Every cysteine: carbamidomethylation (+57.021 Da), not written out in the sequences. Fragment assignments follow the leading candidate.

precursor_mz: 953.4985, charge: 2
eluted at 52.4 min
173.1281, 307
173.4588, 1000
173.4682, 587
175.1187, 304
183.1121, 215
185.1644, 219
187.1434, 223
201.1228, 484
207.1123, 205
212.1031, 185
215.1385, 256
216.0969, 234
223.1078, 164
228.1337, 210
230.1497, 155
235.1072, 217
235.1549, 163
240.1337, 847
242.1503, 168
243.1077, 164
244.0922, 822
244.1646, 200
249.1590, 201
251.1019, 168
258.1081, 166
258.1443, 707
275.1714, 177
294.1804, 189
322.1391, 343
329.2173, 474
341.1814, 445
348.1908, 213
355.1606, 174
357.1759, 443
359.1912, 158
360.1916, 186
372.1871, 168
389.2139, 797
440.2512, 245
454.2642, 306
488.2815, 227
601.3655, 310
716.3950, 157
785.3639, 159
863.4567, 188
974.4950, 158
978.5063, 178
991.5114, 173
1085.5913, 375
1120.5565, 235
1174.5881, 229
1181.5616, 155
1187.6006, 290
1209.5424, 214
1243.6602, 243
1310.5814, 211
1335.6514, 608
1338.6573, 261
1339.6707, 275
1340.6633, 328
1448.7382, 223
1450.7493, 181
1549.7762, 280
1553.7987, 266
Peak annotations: b3-H2O 240.1337, y3 389.2139, b3 258.1443, y11 1335.6514, b2 201.1228, y5 601.3655, a2 173.1281, y13 1549.7762, b5-H2O 440.2512, y9 1120.5565, y4 488.2815, y12 1448.7382, b2-H2O 183.1121, y7 863.4567, y2 275.1714, y8 991.5114, y3-NH3 372.1871, internal TGVT 359.1912, y8-NH3 974.4950, y6 716.3950, a3 230.1497
Best hit: VTGVTLSQEQFDLVNQK
Probability correct: 99%
Molecular formula: C83H136N22O29; Monoisotopic mass: 1904.9844 Da; Mass error: -1.0 ppm; Explained intensity: 36%; Backbone bonds with an ion: 13 of 16; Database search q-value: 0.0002; Observed mass: 1904.982 Da

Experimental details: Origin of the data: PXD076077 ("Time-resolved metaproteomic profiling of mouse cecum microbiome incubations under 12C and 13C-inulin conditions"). The peptides result from digestion with trypsin. Fragmentation: HCD; instrument: Orbitrap Fusion.